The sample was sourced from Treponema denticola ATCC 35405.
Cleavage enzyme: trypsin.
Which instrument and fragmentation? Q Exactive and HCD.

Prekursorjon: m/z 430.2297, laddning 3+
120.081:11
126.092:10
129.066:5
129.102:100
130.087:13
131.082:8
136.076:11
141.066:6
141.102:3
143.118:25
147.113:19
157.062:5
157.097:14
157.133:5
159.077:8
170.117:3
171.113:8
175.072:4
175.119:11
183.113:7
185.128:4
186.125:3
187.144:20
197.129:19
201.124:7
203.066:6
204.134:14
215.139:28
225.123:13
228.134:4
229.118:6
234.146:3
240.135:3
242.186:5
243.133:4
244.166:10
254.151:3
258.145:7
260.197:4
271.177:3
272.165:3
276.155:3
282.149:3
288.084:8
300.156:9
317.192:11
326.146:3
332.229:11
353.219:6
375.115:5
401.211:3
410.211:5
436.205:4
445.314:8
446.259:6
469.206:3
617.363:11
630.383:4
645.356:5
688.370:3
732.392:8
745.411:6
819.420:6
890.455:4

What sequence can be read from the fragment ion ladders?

The neutral mass is 1287.667 Da for the 3+ precursor at m/z 430.2297.

The y series is read from the C-terminus and starts from water plus a proton (19.018):
y1 147.113: +128.095 = K
y2 204.134: +57.021 = G
y3 332.229: +128.095 = K
y4 445.314: +113.085 = L/I
y6 617.363: +172.049 = possibly D + G (order not shown)
y7 732.392: +115.029 = D
y8 819.420: +87.028 = S
y9 890.455: +71.035 = A
The last y ion falls 398.22 short of MH+, which corresponds to an unresolved gap

In the b series, reading runs from the N-terminus and begins at a proton (1.007):
b2 243.133: +242.126 = possibly E + L/I, or K + N (order not shown)
b3 300.156: +57.023 = G

Joining the ladders at b 300.156 and y 890.455: 99.07 = V

Sequence with mass gaps: {242.126}GVASD{172.049}LKGK. L = Leu or Ile.

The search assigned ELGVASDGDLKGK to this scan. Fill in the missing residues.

The gap of 242.126 is EL, calculated 242.127.
The gap of 172.049 is GD, calculated 172.048.
Total: 1287.667 Da calculated, 1287.667 Da from the precursor.

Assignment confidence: 99%
Marked peaks:
- 147.11: y1
- 204.13: y2
- 332.23: y3
- 445.31: y4
- 617.36: y6
- 732.39: y7
- 819.42: y8
- 410.21: y8 2+
- 890.46: y9
- 243.13: b2
- 300.16: b3
- 129.10: y1-H2O
- 130.09: y1-NH3
- 186.13: y2-H2O
- 401.21: y8-H2O 2+
- 225.12: b2-H2O
- 282.15: b3-H2O
- 215.14: a2
- 272.17: a3
- 228.13: int(GVA)
- 240.14: int(VAS-H2O)
- 258.15: int(VAS)
- 288.08: int(DGD)
- 375.12: int(SDGD)